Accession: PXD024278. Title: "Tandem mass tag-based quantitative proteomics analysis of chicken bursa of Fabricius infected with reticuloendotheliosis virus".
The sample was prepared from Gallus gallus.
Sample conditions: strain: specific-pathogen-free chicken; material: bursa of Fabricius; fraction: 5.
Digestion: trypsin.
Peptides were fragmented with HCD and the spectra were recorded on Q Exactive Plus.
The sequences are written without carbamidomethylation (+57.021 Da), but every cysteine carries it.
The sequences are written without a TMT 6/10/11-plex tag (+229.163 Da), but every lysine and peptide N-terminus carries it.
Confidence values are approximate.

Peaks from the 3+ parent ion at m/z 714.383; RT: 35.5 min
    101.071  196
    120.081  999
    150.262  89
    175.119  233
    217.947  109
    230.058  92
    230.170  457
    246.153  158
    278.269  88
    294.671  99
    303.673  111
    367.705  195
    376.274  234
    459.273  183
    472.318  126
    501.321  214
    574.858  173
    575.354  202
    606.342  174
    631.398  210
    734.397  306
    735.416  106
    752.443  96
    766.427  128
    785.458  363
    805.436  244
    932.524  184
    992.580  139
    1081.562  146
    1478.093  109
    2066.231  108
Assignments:
imm Q 101.071
imm F 120.081
y1 175.119
whole tag 230.170
y2 246.153
b3 459.273
y4 472.318
b4 606.342
b5 734.397
y7 785.458
b6 805.436
y8 932.524
Top candidate: AGTFQAFEQFGQQLLAR
Confidence: 0.99
Not ruled out: n/a
PTMs: only the fixed ones
Monoisotopic mass: 2140.1268 Da
Intensity explained: 58%
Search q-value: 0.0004
From protein: Spectrin alpha chain, non-erythrocytic 1 (SPTAN1, P07751)
Location: 1392-1408
Taxon: Gallus gallus
Neutral mass: 2140.127 Da